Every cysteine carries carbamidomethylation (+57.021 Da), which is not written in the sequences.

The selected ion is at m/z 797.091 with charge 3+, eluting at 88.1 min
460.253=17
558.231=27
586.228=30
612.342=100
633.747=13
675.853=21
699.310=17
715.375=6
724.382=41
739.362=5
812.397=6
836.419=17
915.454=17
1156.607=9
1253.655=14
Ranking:
1. QPS[Phospho]PLLLLPPPAGLTSDPGPSVR: 90%
Modified residues: phosphorylation on S3
Molecular formula: C105H174N27O34P
Matched intensity: 77%
Bonds covered: 6 of 22
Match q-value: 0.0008
From protein: Protein capicua homolog (CIC, Q96RK0)
Observed mass: 2388.251 Da
Residues the ladder does not order: Q1-L8, A12-L14, T15-D17, P18-R23
Identified fragments:
612.342	y6+
724.382	y15++
586.228	b5-NH3+
675.853	y14++
699.310	b6-NH3+
915.454	y9+
1253.655	y13+
1156.607	y12+
715.375	y15-H2O++
812.397	b7-NH3+

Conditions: The sample was sourced from Homo sapiens. Experimental condition: strain: MV4-11; material: acute myeloid leukaemia cell line cells; health: acute myeloid leukaemia; extract: phosphopeptide enrichment (TiO2). Digestion protease: trypsin. Run on Q Exactive.